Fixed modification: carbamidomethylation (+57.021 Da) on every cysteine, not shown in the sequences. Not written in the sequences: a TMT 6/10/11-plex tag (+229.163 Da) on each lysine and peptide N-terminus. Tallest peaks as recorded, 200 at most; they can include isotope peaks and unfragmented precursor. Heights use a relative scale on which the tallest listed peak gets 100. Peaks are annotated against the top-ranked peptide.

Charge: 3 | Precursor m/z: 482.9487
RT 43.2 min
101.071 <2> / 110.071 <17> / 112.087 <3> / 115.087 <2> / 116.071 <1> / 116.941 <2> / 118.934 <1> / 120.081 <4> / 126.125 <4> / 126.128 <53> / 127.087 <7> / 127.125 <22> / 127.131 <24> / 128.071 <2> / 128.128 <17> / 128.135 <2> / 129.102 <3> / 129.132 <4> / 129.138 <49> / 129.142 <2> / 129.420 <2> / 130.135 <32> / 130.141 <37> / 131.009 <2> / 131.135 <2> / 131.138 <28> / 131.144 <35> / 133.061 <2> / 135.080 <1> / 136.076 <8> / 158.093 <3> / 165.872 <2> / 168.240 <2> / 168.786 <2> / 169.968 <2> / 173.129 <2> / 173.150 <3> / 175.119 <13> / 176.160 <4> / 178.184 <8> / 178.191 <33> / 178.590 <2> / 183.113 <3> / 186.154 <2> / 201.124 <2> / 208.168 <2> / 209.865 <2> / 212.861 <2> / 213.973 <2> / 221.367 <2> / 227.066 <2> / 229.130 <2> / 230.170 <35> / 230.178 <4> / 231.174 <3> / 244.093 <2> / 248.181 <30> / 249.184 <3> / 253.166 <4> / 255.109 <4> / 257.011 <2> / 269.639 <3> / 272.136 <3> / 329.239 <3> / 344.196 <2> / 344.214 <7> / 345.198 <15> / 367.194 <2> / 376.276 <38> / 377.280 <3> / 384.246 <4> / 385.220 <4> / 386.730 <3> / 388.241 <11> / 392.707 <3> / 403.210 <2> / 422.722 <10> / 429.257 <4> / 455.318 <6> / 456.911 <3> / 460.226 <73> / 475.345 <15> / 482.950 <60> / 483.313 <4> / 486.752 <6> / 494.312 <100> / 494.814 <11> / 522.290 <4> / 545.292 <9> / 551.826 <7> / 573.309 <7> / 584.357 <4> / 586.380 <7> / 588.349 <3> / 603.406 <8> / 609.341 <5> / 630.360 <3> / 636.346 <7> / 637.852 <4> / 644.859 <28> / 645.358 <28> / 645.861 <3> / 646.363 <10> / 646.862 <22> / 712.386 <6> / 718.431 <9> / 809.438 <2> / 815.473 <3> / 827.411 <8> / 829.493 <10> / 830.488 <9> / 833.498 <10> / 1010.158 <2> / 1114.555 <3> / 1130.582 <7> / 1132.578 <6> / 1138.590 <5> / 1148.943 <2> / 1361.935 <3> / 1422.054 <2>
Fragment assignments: 376.276 (y1+ +K), 475.345 (y2+ +V), 603.406 (y3+ +Q), 718.431 (y4+ +D), 494.312 (y6++ +IR), 551.826 (y7++ +D), 345.198 (b1+ +D), 460.226 (b2+ +D), 573.309 (b3+ +I), 422.722 (b5++ +RD), 486.752 (b6++ +Q), 586.380 (y3-NH3+), 429.257 (y5-NH3++), 712.386 (b4-NH3+), 827.411 (b5-NH3+), 482.950 (parent+++), 244.093 (internal DQ), 272.136 (internal RD), 385.220 (internal DIR), 101.071 (immonium Q), 112.087 (immonium R-NH3), 230.170 (tag ion), 126.125 (tag reporter), 126.128 (tag reporter), 127.125 (tag reporter), 127.131 (tag reporter), 128.128 (tag reporter), 128.135 (tag reporter), 129.132 (tag reporter), 129.138 (tag reporter), 129.142 (tag reporter), 130.135 (tag reporter), 130.141 (tag reporter), 131.135 (tag reporter), 131.138 (tag reporter), 131.144 (tag reporter), 231.174 (tag ion isotope), 377.280 (y1+ isotope), 494.814 (y6++ isotope)
Sequence: DDIRDQVK
Chance of being right: 99%
PTMs: only the fixed ones
Precursor mass error: -0.1 ppm
Cleavages seen: 7 of 7
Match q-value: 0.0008
Observed mass: 1445.824 Da

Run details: organism=Homo sapiens. Protein cleavage by trypsin. Mass spectrometer: Q Exactive. Fragmentation method: HCD.